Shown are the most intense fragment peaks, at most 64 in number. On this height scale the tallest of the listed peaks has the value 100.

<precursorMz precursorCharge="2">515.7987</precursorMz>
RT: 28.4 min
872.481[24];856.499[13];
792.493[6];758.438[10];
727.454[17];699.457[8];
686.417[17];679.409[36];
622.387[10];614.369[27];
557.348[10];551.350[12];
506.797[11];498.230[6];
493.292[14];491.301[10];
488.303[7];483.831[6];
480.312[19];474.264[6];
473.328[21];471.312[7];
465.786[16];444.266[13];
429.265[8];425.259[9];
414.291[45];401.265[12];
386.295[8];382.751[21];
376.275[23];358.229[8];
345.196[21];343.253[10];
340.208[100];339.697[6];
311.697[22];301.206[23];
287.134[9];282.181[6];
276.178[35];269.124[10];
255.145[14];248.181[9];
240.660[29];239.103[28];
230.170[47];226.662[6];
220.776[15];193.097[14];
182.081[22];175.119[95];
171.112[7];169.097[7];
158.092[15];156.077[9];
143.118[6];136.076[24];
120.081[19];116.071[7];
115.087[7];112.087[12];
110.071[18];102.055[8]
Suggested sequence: [+229.1629]-LHAAGLGY, probability 99%
Precursor error: +1.8 ppm; Share of listed intensity explained: 33%; Cleavages seen: 7 of 7; Neutral mass: 1029.583 Da; Termini: one end was not made by the enzyme
Matched peaks:
- H immonium, 110.071
- Y immonium, 136.076
- y1, 182.081
- intact tag, 230.170
- y2, 239.103
- b4^2, 311.697
- b5^2, 340.208
- b1, 343.253
- b7^2, 425.259
- b2, 480.312
- precursor-H2O^2, 506.797
- b3, 551.350
- b4, 622.387
- b5, 679.409
- b6, 792.493

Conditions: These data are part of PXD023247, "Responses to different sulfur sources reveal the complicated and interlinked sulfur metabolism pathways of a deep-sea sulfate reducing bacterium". Origin (species): Oceanidesulfovibrio marinus. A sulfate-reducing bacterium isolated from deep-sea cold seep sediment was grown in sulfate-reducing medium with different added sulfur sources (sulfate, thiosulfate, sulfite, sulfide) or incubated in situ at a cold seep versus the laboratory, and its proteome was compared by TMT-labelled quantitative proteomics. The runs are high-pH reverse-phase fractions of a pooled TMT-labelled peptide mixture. Sample conditions: run type: fraction series; strain: CS1; material: cells. Digest: trypsin. The peptide ions were fragmented by HCD; the mass spectrometer was Q Exactive Plus.